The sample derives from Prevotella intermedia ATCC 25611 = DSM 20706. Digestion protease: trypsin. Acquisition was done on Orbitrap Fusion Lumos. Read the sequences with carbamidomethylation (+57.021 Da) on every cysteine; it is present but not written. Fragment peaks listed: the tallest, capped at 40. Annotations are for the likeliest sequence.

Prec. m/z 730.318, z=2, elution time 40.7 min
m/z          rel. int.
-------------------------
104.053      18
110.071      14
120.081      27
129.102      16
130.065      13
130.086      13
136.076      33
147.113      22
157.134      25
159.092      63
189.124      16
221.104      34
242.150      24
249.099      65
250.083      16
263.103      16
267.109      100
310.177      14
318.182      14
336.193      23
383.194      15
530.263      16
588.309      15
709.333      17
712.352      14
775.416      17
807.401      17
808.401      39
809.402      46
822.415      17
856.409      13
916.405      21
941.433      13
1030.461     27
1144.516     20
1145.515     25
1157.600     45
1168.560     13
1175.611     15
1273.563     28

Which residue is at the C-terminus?
That is lysine (K).

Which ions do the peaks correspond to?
{"129.102": "y_1-H2O", "130.086": "y_1-NH3", "136.076": "immonium Y", "147.113": "y_1", "159.092": "immonium W", "310.177": "y_2", "530.263": "y_4", "916.405": "y_8", "1030.461": "y_9", "1273.563": "y_11"}

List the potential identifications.
  WGWNGDVDGYYK 99%

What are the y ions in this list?
y1, y2, y4, y8, y9 and y11.

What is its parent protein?
Interpain A (pin0048, A9J7N5), residues 366 to 377; it is shared, with other genes numbering 14.

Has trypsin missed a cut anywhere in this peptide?
Missed sites: 0.